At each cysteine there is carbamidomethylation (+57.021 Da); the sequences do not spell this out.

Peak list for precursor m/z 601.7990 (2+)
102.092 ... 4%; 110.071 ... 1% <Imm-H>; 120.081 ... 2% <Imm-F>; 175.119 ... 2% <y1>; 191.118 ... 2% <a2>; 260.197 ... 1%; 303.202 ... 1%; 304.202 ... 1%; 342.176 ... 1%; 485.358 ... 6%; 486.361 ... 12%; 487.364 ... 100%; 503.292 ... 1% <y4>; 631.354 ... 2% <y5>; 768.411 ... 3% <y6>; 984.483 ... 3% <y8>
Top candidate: AFSEHQSIQR
Chance of being right: 90%
Next best: -
Molecular formula: C51H79N17O17
Matched intensity: 11%
Organism: Danio rerio
Observed mass: 1201.583 Da
Residues the ladder does not order: A1-F2, S3-E4, S7-Q9

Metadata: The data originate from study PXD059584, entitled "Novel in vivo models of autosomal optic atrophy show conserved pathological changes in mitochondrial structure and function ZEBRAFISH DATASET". The sample is from Danio rerio. Conditions of this sample: material: larval heads. Protease used: trypsin. Acquisition instrument: Q Exactive. Charge deconvolution was applied to those fragments whose charge was readable.